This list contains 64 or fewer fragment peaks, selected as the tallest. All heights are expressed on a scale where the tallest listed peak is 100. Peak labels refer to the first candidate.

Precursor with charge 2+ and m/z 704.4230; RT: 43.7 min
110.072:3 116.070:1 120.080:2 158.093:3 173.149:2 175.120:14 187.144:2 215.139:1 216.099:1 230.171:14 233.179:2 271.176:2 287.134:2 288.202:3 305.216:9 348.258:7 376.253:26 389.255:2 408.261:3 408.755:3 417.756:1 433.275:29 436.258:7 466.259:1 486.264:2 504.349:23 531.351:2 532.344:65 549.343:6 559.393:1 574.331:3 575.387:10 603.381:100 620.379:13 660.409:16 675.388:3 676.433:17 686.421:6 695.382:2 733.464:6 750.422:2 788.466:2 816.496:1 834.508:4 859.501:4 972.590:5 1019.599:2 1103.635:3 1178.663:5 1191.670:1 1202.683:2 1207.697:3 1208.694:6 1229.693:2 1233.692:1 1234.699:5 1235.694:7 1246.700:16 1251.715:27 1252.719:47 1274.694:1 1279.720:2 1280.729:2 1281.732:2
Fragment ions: 175.120: y1 +R, 288.202: y2 +L, 389.255: y3 +T, 574.331: y5 +AN, 675.388: y6 +T, 788.466: y7 +I, 859.501: y8 +A, 972.590: y9 +L, 436.258: b1 +(tmtpro)-M, 549.343: b2 +L, 620.379: b3 +A, 733.464: b4 +I, 834.508: b5 +T, 1019.599: b7 +AN, 158.093: y1-NH3, 271.176: y2-NH3, 486.264: y4-NH3, 816.496: b5-H2O, 408.261: a1, 305.216: cleaved tag
Leading candidate: (tmtpro)-MLAITANTLR 99%
Elemental formula: C55[13C]7H111N15[15N]2O17S | Error: +5.3 ppm | Intensity explained: 17% | Backbone bonds with an ion: 8 of 9 | Observed mass: 1406.831 Da | Residues whose order the peaks leave open: A6-N7

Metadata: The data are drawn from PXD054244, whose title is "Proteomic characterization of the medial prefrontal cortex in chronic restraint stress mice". Source organism: Mus musculus. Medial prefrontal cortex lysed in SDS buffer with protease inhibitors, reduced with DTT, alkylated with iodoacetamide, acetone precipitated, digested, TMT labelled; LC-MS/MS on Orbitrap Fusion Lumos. Sample conditions: material: medial prefrontal cortex. The proteins were cleaved with trypsin. The instrument was Orbitrap Fusion Lumos.